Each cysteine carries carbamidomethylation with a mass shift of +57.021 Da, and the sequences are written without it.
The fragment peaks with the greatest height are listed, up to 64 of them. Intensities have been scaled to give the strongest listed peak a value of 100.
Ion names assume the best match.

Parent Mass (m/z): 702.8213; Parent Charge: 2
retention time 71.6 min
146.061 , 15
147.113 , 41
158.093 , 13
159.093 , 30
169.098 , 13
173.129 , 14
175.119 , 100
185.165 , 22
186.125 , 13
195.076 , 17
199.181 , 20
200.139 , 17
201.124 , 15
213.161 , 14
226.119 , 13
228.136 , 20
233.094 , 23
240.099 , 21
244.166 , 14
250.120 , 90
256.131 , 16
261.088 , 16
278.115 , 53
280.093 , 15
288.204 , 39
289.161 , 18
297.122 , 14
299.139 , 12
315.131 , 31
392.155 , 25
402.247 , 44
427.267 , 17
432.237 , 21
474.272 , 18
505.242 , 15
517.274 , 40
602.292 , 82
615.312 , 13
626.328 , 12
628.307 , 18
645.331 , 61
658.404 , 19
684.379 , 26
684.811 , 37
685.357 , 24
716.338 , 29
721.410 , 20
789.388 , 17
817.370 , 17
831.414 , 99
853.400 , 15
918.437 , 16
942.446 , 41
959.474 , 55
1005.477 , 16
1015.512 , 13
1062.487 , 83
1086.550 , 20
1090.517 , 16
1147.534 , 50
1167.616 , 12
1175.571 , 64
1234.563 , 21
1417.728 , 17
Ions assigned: 175.12 y1 +R, 289.16 y2 +N, 402.25 y3 +L, 517.27 y4 +D, 645.33 y5 +Q, 831.41 y6 +W, 959.47 y7 +Q, 1090.52 y8 +M, 1147.53 y9 +G, 1234.56 y10 +S, 315.13 b3 +[Acetyl]-QSG, 158.09 y1-NH3, 628.31 y5-NH3, 942.45 y7-NH3, 240.10 b2-H2O, 297.12 b3-H2O, 159.09 Imm-W
Potential peptides:
* [Acetyl]-QSGMQWQDLNR	very likely
Formula: C58H89N19O20S
Calculated mass: 1403.6252 Da
Matched intensity: 37%
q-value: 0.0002
Neutral mass: 1403.628 Da

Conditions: Source species: Bombyx mori. Conditions of this sample: material: whole animal; time: pupa, day 3 post-pupation; stage: pupa. The digestion used trypsin. The instrument in this experiment was Orbitrap Exploris 480; ions were fragmented by HCD.